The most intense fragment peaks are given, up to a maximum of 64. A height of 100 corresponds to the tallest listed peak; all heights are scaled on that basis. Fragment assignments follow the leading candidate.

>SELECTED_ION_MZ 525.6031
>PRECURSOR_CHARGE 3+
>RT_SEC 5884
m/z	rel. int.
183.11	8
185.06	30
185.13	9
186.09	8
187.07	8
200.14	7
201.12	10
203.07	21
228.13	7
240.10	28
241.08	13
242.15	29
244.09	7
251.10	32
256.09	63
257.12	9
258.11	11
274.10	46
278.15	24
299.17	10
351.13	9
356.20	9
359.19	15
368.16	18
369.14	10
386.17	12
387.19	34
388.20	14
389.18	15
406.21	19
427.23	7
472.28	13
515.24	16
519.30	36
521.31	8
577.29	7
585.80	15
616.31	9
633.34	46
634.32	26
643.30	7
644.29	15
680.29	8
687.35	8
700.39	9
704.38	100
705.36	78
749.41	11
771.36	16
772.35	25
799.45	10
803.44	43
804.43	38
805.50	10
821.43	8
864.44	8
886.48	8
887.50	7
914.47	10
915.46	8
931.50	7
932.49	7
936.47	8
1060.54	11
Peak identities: 185.06 [b2-H2O+], 185.13 [internal-AI], 187.07 [internal-AN[Deamidated]], 200.14 [internal-QV-CO], 203.07 [b2+], 228.13 [internal-QV], 242.15 [internal-IQ], 256.09 [b3-H2O+], 257.12 [internal-QQ], 274.10 [b3+], 278.15 [y2+], 299.17 [internal-QVA], 356.20 [internal-QQV], 359.19 [a4+], 387.19 [b4+], 388.20 [y3-H2O+], 389.18 [y3-NH3+], 406.21 [y3+], 427.23 [internal-QQVA], 515.24 [b5+], 519.30 [y4+], 634.32 [y5+], 643.30 [b6+], 705.36 [y6+], 771.36 [b7+], 804.43 [y7+], 915.46 [y8-NH3+], 932.49 [y8+], 1060.54 [y9+]
Putative peptide: DSAIQQQVAN[Deamidated]LQMK
Confidence: very low
Other possibilities: DSAIQQQVANLQMK selected as M+1 (very low); DSAIQQQ[Deamidated]VANLQMK (very low); DSAIQQ[Deamidated]QVANLQMK (very low)
Source protein: Cytoplasmic dynein 1 heavy chain 1 (DYNC1H1, Q14204) | Position in protein: 1229-1242 | Taxon: Homo sapiens | Observed mass: 1573.787 Da

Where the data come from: This sample is of Homo sapiens origin. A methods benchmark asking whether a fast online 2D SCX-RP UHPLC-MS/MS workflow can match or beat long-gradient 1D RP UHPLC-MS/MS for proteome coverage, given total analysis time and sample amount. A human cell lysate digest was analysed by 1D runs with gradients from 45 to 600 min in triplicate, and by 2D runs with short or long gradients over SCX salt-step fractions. Recorded for this sample: run type: fraction series; material: cell lysate tryptic digest; method: 2D SCX-RP UHPLC-MS/MS, long gradients; fraction: SCX 10 mM salt step. Digestion protease: trypsin. Fragmentation method: HCD.